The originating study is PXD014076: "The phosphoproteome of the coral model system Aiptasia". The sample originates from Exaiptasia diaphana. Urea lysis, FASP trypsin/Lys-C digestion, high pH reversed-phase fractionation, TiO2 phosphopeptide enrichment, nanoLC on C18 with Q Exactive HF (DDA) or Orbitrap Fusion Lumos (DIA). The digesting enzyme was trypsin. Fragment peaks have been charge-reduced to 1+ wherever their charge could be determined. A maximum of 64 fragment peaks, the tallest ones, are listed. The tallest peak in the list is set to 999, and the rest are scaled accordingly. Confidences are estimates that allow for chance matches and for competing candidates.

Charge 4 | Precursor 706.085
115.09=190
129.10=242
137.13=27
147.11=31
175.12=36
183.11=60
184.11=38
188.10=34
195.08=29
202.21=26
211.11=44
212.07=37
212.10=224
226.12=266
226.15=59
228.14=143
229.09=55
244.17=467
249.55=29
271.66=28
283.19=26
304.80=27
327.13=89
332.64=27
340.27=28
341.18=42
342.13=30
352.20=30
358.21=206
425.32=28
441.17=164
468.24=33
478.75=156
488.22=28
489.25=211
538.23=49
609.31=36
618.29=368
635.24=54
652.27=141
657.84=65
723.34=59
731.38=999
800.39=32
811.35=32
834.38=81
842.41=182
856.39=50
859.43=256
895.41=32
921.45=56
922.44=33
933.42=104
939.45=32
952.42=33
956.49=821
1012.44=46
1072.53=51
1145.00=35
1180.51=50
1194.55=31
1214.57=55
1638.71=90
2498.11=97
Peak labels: 129.10: y1-H2O; 147.11: y1; 184.11: int. PN-CO; 211.11: b2-NH3; 212.10: int. PN; 226.12: int. PQ; 226.15: y2-H2O; 228.14: b2; 229.09: int. NN; 244.17: y2; 327.13: int. PND; 341.18: y3-NH3; 358.21: y3; 441.17: int. NPND; 468.24: int. PQLE; 478.75: y8 2+; 488.22: int. LEMN; 489.25: y4; 538.23: int. PNPND; 618.29: y5; 652.27: int. PNPNDN; 731.38: y6; 800.39: b7; 842.41: y7-NH3; 859.43: y7; 933.42: b17 2+; 939.45: y8-NH3; 956.49: y8; 1012.44: b9-NH3; 1214.57: b11
Candidate peptides:
* INNTDKNNN(+0.98)GKPNPNDNPQLEMNPK	leaning, 70%
* INNTDKNN(+0.98)NGKPNPNDNPQLEMNPK	doubtful, 10%
Observed mass: 2820.311 Da